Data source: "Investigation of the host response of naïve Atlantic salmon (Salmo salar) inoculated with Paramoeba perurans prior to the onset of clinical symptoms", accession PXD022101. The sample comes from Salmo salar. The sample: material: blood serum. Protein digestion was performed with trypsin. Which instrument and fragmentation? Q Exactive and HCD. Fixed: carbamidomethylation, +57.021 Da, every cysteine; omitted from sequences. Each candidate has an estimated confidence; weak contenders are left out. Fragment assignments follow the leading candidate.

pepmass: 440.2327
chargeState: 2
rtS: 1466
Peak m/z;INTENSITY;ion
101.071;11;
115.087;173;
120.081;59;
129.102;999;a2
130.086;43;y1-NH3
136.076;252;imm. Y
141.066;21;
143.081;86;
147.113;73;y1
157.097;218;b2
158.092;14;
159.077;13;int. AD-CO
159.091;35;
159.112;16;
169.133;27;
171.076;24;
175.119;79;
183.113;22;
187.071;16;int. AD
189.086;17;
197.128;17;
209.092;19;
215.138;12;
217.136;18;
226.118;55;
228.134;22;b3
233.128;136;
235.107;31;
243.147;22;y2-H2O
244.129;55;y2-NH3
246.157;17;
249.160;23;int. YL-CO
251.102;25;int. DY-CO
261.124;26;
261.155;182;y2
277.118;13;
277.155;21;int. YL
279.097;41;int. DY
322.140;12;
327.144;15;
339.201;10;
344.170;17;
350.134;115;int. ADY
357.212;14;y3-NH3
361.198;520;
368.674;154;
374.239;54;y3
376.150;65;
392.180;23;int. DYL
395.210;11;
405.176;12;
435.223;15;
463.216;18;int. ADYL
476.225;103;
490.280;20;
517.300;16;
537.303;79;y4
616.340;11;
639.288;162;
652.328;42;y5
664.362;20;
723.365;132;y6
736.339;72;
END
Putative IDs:
  GVADYLNK [99%]
Mods: none
Precursor mass error: +1.2 ppm
Intensity explained: 53%
Protein: Fibrinogen gamma chain (fgg, A0A1S3RF10)
Measured neutral mass: 878.451 Da
Specificity: one end was not made by the enzyme
Order not fixed by the main ion series: G1-V2